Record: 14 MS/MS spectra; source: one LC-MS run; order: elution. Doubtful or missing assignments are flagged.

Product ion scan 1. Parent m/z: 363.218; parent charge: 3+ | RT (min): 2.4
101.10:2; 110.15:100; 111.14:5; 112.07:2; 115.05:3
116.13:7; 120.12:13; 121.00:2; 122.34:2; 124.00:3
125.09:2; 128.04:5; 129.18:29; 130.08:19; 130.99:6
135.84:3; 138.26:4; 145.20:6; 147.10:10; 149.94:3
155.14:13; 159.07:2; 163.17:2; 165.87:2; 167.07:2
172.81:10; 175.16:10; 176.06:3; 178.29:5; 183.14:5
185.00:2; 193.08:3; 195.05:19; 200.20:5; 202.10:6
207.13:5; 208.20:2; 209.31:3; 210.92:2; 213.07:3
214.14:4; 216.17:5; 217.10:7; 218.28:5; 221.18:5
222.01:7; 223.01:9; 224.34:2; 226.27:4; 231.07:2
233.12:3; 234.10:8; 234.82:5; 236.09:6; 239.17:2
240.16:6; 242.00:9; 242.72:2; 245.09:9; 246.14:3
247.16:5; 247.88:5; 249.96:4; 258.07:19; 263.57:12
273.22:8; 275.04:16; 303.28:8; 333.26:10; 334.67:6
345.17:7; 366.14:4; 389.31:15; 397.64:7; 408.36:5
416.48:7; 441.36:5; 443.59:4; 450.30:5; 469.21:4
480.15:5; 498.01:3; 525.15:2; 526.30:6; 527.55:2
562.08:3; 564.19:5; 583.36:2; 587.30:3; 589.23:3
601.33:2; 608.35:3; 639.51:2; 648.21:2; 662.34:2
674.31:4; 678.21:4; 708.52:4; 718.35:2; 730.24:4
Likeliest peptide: unassigned

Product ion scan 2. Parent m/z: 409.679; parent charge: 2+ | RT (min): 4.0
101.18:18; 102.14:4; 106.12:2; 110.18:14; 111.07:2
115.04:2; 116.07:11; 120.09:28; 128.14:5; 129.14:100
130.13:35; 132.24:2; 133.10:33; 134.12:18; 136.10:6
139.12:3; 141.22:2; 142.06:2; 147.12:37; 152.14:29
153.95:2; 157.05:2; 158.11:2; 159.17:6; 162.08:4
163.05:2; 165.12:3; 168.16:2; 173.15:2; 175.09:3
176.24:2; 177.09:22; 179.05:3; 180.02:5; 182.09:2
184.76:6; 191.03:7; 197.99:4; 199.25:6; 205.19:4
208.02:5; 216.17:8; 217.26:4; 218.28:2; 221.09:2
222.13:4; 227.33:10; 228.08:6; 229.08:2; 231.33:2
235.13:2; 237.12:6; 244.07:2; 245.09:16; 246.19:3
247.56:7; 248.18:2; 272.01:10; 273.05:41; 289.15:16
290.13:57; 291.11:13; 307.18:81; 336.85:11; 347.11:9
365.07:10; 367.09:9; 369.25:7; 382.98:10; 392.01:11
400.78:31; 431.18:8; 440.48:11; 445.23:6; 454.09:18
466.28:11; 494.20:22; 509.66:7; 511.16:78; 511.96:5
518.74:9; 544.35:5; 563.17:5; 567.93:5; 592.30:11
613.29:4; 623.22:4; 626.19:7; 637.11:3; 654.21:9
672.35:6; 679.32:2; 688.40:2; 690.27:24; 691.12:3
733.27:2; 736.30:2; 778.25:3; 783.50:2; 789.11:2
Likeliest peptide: not identified

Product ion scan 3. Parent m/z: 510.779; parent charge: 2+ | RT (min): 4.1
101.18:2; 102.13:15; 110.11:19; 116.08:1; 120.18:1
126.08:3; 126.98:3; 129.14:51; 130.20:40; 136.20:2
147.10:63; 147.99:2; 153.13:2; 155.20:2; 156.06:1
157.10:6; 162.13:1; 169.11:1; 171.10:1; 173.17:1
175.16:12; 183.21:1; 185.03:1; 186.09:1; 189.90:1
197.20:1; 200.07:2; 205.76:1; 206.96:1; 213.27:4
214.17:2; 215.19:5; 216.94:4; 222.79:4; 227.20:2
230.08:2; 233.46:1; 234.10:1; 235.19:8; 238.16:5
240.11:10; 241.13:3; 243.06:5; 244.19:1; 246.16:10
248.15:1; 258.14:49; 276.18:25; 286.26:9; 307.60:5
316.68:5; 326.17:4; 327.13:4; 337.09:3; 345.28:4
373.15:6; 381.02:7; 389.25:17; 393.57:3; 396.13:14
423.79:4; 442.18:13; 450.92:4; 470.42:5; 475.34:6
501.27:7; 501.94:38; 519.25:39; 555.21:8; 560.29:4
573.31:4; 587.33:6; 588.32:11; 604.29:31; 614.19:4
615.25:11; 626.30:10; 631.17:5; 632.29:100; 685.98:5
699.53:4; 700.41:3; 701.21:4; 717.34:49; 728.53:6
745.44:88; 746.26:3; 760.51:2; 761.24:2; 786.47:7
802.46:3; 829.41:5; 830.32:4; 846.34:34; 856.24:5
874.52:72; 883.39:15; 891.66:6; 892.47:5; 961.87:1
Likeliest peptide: KM(ox)NELKNK
Probability: 0.95
Monoisotopic mass: 1019.5434 Da
Fragment ions:
147.10,y1+
389.25,y3+
745.44,y6+
276.18,b2+
519.25,b4+
632.29,b5+
874.52,b7+
129.14,y1-H2O+
258.14,b2-H2O+
373.15,b3-NH3+
501.27,b4-H2O+
615.25,b5-NH3+
501.94,precursor-H2O++
746.26,y6+ isotope

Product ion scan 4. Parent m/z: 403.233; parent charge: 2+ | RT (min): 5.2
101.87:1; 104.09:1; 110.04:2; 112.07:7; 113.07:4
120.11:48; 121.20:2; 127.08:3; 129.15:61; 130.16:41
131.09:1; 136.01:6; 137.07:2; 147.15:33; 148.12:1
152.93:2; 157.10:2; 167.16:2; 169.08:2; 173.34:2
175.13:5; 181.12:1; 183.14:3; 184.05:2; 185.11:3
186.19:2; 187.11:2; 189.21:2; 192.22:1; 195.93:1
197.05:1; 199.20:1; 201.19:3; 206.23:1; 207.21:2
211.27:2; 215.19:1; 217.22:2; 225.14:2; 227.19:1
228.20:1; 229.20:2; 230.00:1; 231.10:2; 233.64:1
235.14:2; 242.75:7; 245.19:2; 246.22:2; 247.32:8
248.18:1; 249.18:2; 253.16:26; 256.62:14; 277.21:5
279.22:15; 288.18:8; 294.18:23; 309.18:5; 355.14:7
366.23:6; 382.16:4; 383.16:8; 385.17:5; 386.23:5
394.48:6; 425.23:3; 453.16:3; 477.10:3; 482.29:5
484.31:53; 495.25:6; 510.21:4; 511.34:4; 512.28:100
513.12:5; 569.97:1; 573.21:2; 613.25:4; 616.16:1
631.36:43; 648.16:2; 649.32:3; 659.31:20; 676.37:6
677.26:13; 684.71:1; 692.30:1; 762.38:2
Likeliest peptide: no confident match

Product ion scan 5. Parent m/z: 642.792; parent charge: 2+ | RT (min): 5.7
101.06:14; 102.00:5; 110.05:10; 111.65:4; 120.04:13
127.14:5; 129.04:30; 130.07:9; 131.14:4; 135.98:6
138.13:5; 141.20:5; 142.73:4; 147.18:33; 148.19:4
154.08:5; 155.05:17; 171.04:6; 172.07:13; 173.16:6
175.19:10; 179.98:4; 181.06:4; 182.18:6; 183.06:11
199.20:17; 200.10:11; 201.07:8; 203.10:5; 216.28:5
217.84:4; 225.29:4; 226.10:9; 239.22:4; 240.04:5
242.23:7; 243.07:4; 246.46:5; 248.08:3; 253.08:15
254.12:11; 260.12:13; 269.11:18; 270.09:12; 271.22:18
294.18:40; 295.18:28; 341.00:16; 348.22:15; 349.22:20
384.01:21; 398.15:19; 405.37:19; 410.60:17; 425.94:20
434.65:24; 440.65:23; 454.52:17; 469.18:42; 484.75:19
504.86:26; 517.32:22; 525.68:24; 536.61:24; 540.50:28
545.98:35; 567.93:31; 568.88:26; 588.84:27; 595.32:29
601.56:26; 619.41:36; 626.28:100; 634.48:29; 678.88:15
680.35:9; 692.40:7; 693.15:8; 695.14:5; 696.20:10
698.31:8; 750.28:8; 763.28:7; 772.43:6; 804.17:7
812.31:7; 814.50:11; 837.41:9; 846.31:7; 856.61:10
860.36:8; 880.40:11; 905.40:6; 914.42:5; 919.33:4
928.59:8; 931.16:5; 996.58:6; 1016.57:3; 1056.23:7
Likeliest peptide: unidentified

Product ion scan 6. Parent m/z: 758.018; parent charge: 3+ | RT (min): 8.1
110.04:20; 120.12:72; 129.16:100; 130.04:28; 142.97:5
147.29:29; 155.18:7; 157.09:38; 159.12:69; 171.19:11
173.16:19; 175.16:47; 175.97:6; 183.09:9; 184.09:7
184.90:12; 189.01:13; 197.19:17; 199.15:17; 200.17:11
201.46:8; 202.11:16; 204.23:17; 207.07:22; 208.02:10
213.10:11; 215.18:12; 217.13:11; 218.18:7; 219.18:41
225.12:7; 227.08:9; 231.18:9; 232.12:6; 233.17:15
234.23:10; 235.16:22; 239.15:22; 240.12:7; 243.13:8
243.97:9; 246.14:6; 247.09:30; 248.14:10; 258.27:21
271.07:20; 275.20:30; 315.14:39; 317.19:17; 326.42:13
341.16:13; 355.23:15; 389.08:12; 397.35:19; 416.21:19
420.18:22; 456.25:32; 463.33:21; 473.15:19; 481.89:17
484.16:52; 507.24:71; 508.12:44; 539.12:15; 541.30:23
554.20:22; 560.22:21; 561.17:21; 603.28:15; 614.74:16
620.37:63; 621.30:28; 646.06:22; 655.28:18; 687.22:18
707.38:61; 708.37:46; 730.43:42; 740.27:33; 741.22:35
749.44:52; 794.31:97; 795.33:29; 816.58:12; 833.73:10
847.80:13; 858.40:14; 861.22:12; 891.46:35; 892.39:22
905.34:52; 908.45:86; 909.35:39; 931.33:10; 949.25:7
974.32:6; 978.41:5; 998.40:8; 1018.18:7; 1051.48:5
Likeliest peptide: GVSGDRDENSFSLNSSISSSAR
Probability: 0.99
Monoisotopic mass: 2271.0363 Da
Fragment ions:
175.16,y1+
246.14,y2+
420.18,y4+
507.24,y5+
620.37,y6+
707.38,y7+
794.31,y8+
908.45,y9+
157.09,b2+
416.21,b5+
687.22,b7+
740.27,b14++
603.28,y6-NH3+
129.16,a2+
120.12,Imm-F
621.30,y6+ isotope
795.33,y8+ isotope
909.35,y9+ isotope

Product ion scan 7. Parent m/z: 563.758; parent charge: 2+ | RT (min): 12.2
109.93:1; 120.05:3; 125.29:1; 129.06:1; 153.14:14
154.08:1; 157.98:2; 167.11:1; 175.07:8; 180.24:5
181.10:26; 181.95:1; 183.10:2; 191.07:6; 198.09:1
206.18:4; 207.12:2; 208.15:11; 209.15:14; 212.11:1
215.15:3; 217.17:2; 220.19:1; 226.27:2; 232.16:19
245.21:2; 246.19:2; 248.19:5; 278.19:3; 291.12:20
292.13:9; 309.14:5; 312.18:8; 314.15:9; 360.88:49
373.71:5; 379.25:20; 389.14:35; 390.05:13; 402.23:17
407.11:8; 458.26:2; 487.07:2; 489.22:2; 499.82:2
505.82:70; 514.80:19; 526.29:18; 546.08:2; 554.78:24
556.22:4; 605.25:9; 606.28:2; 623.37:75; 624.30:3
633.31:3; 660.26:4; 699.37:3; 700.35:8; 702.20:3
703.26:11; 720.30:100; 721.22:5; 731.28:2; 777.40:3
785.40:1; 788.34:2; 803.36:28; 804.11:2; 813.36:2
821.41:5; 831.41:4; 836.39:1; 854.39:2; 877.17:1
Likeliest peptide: not identified

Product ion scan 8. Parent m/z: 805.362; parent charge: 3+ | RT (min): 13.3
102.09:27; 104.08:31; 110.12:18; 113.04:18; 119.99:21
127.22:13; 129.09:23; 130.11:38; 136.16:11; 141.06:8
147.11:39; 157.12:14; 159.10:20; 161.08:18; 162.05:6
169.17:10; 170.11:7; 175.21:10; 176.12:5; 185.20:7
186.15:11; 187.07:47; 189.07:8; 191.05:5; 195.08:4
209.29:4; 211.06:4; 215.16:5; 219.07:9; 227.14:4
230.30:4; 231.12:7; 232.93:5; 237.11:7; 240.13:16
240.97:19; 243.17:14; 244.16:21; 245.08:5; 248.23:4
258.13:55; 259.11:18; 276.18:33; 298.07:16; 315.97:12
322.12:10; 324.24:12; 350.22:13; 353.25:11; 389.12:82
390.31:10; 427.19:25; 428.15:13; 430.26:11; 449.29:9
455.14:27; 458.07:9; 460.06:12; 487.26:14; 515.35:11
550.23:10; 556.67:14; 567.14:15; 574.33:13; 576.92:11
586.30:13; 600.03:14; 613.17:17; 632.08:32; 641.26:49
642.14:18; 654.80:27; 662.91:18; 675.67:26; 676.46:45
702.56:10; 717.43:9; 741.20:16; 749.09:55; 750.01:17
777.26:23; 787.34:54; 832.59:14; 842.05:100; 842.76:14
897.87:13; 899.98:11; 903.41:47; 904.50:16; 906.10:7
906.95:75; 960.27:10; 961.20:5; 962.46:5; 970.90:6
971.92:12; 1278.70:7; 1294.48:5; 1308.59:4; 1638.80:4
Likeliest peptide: unassigned

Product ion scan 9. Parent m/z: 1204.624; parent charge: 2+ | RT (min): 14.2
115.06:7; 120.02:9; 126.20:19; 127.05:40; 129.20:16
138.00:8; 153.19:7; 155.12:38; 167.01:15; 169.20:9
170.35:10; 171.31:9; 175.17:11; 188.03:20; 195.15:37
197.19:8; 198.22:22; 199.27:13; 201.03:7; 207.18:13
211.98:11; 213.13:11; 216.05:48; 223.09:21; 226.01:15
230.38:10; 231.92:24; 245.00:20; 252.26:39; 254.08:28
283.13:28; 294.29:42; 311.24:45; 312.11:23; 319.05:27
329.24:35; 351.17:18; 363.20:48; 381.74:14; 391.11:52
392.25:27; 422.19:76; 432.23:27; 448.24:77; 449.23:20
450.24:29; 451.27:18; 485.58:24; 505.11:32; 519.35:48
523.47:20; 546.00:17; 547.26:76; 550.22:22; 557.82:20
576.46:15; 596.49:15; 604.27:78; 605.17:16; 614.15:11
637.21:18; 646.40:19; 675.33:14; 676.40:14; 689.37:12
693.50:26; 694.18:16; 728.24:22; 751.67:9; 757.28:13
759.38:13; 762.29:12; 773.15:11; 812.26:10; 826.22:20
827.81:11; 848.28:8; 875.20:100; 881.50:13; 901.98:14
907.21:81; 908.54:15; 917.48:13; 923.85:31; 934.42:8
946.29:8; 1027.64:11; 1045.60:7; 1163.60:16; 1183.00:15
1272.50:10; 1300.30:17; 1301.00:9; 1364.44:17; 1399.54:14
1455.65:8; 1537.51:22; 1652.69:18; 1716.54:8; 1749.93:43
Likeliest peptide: QSLLGPPPVGVPM(ox)NPSQFNLSGR
Probability: 0.99
Monoisotopic mass: 2407.2318 Da
Fragment ions:
175.17,y1+
231.92,y2+
319.05,y3+
432.23,y4+
908.54,y8+
907.21,y17++
216.05,b2+
329.24,b3+
596.49,b6+
1045.60,b11+
198.22,b2-H2O+
311.24,b3-H2O+
1027.64,b11-H2O+
188.03,a2+
762.29,a8+
675.33,b7-H2O+ or y6-H2O+
693.50,b7+ or y6+
120.02,Imm-F

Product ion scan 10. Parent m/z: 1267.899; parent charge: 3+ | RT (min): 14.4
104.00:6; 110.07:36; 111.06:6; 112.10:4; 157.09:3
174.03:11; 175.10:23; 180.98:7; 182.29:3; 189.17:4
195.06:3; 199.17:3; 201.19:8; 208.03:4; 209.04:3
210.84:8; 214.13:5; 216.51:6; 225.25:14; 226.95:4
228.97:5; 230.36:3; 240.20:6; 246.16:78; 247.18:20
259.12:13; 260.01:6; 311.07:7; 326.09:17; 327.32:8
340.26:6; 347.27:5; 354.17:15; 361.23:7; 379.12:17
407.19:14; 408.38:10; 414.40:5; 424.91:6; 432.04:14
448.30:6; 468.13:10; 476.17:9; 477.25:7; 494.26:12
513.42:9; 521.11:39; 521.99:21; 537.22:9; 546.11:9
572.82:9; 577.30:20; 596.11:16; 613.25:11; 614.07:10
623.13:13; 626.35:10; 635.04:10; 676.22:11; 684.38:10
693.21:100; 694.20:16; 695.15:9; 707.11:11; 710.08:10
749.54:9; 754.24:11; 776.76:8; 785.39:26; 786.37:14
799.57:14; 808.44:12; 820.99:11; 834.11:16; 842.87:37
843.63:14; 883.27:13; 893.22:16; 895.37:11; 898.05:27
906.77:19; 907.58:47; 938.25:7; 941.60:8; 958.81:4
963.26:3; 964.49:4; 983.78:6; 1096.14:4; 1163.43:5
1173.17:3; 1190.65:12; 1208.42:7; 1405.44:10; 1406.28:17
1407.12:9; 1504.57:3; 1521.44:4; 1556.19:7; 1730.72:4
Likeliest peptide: (ac)-MEEIDRFQVPTAHSEMQPLDPAAASISDGDC(cam)DAR
Probability: 0.99
Monoisotopic mass: 3800.6716 Da
Fragment ions:
175.10,y1+
246.16,y2+
361.23,y3+
180.98,y3++
521.11,y4+
693.21,y6+
347.27,y6++
808.44,y7+
895.37,y8+
448.30,y8++
1405.44,y14+
1730.72,y17+
174.03,b1+
432.04,b3+
963.26,b7+
546.11,b8++
596.11,b9++
842.87,b14++
906.77,b15++
157.09,y1-H2O+
676.22,y6-NH3+
104.00,Imm-M
110.07,Imm-H
694.20,y6+ isotope

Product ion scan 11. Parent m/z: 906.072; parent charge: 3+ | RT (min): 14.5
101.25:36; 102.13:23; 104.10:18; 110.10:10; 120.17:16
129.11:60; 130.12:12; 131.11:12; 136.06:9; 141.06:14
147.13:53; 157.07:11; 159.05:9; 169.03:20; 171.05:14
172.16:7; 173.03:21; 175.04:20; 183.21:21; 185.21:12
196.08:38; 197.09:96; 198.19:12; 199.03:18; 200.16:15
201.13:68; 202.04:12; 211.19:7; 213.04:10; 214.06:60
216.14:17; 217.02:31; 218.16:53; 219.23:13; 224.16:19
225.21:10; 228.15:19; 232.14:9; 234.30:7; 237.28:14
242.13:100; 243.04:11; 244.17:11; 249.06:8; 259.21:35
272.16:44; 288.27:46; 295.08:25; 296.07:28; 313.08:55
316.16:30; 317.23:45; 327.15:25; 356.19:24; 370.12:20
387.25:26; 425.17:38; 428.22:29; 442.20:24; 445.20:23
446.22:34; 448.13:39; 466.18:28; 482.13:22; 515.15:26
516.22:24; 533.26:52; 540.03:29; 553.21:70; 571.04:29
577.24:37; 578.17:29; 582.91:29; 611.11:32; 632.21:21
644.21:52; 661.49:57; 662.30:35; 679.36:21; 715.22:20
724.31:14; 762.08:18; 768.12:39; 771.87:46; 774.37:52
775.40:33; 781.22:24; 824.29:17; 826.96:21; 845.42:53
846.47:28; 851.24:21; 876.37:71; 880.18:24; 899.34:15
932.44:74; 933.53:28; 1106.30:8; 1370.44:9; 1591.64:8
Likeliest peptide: unassigned

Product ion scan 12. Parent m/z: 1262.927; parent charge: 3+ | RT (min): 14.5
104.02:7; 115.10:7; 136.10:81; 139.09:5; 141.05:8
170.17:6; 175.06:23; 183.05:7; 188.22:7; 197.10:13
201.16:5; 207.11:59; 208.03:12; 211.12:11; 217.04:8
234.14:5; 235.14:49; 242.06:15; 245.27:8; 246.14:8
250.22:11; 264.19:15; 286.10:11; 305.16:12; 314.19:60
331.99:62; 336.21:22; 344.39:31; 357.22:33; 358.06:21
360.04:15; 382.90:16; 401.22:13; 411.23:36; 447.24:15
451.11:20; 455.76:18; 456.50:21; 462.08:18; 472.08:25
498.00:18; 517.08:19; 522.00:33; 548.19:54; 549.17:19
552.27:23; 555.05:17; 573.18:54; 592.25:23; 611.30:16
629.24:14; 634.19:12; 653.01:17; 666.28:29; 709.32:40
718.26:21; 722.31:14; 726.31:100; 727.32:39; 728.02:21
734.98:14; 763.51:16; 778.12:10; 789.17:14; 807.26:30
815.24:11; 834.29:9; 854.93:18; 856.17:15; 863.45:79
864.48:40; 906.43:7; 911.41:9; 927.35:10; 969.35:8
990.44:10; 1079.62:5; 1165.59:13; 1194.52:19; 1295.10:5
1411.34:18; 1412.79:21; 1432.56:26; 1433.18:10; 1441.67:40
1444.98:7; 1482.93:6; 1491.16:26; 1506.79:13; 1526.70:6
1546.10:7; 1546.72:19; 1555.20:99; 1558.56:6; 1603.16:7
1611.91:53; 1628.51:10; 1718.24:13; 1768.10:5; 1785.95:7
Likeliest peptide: AYTDDLGAVGGAC(cam)LEDEASALRLDEDSEHPPMILR
Probability: 0.99
Monoisotopic mass: 3785.7513 Da
Fragment ions:
175.06,y1+
401.22,y3+
201.16,y3++
629.24,y5+
726.31,y6+
863.45,y7+
1079.62,y9+
1194.52,y10+
990.44,y17++
1412.79,y25++
1441.67,y26++
1491.16,y27++
1526.70,y28++
1555.20,y29++
235.14,b2+
336.21,b3+
451.11,b4+
807.26,b8+
906.43,b9+
1628.51,b31++
611.30,y5-H2O+
709.32,y6-NH3+
217.04,b2-H2O+
548.19,b5-H2O+
718.26,b7-H2O+
207.11,a2+
104.02,Imm-M
136.10,Imm-Y
549.17,b5-H2O+ isotope
727.32,y6+ isotope
864.48,y7+ isotope

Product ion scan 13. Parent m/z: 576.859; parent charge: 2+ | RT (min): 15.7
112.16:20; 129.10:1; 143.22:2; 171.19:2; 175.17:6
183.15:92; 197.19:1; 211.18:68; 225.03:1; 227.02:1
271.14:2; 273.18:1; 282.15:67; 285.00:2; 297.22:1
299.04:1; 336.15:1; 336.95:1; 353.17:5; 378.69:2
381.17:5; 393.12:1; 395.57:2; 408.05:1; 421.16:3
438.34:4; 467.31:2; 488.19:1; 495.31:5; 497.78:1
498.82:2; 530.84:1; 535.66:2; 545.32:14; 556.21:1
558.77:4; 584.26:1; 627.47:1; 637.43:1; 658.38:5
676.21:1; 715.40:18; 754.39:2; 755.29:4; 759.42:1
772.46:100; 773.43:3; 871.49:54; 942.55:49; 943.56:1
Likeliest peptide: unidentified

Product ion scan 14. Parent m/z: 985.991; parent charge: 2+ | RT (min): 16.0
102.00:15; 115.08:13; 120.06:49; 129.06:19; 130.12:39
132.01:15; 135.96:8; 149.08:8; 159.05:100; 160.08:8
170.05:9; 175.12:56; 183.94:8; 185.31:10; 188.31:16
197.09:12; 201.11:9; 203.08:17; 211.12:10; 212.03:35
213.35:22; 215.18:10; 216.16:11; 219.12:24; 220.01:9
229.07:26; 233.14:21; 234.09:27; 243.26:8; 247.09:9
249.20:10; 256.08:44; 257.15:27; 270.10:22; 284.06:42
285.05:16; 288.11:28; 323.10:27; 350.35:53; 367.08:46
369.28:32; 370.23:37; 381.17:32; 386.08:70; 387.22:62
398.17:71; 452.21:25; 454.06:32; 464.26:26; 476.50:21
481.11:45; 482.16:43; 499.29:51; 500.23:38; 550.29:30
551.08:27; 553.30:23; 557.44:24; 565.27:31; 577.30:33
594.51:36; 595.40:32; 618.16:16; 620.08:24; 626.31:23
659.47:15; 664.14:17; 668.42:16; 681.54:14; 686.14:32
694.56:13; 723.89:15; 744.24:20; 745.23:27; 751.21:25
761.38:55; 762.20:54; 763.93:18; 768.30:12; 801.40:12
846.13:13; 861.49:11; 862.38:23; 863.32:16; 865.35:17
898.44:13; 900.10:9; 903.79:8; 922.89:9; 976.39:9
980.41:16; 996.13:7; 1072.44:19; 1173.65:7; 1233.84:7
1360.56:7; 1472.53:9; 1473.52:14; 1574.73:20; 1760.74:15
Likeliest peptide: NPWTLWTPLTPNYPDR
Probability: 0.99
Monoisotopic mass: 1969.9686 Da
Fragment ions:
175.12,y1+
387.22,y3+
550.29,y4+
761.38,y6+
862.38,y7+
1072.44,y9+
1173.65,y10+
212.03,b2+
398.17,b3+
499.29,b4+
381.17,b3-NH3+
183.94,a2+
370.23,a3+
135.96,Imm-Y
159.05,Imm-W
863.32,y7+ isotope

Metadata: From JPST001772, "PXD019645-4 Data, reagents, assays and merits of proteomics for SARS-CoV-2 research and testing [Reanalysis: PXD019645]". Cell lysates digested, fractionated, analysed by LC-MS/MS on an Orbitrap Fusion Lumos. Digested with trypsin. The peptides were measured on Orbitrap Fusion Lumos. Expect fragment mass errors of up to 0.5 m/z.